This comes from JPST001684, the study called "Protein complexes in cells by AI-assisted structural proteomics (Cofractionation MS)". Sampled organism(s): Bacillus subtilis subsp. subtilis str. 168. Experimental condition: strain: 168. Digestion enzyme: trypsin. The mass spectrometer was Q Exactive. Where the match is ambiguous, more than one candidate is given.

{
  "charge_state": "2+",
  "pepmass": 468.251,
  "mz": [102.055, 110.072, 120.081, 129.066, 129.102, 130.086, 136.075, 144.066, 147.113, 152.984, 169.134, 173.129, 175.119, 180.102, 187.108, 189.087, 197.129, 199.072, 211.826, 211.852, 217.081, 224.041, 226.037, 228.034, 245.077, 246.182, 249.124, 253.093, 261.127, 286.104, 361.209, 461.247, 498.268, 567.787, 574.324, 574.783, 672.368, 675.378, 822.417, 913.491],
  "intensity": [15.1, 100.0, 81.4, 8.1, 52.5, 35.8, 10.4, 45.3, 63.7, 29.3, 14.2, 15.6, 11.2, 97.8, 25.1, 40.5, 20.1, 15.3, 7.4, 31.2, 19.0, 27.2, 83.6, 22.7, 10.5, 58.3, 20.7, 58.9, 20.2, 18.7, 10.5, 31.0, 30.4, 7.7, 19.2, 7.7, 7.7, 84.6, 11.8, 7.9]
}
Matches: {"IM[Oxidation]TLATGGR": 0.90}
Molecular formula: C38H70N12O13S; Calculated monoisotopic mass: 934.4906 Da; Share of listed intensity explained: 14%; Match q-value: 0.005; Observed mass: 934.487 Da; Order not fixed by the main ion series: T3-L4, A5-G8
Matched peaks: y1 175.119; b2-CH4SO 197.129; b2 261.127; y5 461.247; y7 675.378; y8 822.417